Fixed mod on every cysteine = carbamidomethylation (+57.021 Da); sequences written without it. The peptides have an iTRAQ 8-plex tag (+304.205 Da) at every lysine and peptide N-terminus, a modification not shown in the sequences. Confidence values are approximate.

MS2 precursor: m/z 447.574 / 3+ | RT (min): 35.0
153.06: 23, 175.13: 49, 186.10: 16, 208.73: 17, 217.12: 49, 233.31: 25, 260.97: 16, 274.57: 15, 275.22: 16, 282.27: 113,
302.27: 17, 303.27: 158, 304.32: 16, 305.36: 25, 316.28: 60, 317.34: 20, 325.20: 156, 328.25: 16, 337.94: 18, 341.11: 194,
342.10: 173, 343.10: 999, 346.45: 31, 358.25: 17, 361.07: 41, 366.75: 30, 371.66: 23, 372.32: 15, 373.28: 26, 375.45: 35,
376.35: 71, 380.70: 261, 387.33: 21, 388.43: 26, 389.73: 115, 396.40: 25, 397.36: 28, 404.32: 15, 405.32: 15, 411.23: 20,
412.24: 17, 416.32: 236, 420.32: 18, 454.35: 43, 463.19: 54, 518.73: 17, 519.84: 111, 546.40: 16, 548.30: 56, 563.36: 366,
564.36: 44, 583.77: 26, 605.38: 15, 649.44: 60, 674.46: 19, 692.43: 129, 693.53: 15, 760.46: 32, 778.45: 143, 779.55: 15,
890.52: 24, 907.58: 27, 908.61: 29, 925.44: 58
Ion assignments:
- 175.13: y1+ +R
- 303.27: y2+ +Q
- 416.32: y3+ +I
- 563.36: y4+ +F
- 282.27: y4++
- 692.43: y5+ +E
- 397.36: y6++ +T
- 548.30: b2+ +QD
- 649.44: b3+ +T
- 325.20: b3++
- 778.45: b4+ +E
- 389.73: b4++
- 925.44: b5+ +F
- 463.19: b5++
- 519.84: b6++ +I
- 583.77: b7++ +Q
- 890.52: y7-H2O+
- 760.46: b4-H2O+
- 380.70: b4-H2O++
- 907.58: b5-H2O+
- 564.36: y4+ 13C
- 693.53: y5+ 13C
- 779.55: b4+ 13C
Possible peptides:
- QDTEFIQR, 0.50
- QDTEFLQR, 0.50
Leucine and isoleucine cannot be told apart here.

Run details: This sample is of Rattus rattus origin. Sample conditions: material: INS-1E insulinoma cells; strain: INS-1E. Digestion protease: trypsin. How were the spectra acquired? On LTQ Orbitrap Velos, using CID. Low-resolution MS/MS; allow 0.5 m/z on fragment masses.